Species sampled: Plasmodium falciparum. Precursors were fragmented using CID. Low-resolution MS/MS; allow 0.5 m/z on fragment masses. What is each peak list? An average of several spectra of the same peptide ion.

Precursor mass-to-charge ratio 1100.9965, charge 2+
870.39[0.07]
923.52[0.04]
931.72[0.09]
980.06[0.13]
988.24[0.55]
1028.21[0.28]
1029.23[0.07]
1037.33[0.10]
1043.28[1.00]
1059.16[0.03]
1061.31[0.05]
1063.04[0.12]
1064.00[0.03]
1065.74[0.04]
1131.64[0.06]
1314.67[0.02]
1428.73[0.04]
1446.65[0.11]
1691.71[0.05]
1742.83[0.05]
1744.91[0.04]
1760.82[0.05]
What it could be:
  S(ph)KKSEDDAEEEQKEEVIK (confidence 45%)
  SKKS(ph)EDDAEEEQKEEVIK (confidence 45%)
Same sequence; the site is what is uncertain.
What each peak is for the leading candidate:
- 1028.21: b17^2
- 1446.65: y12
- 870.39: b7
- 1131.64: y9
- 1760.82: y15-NH3
- 923.52: b8-H2O
- 1744.91: b15-H3PO4
- 1314.67: y11-NH3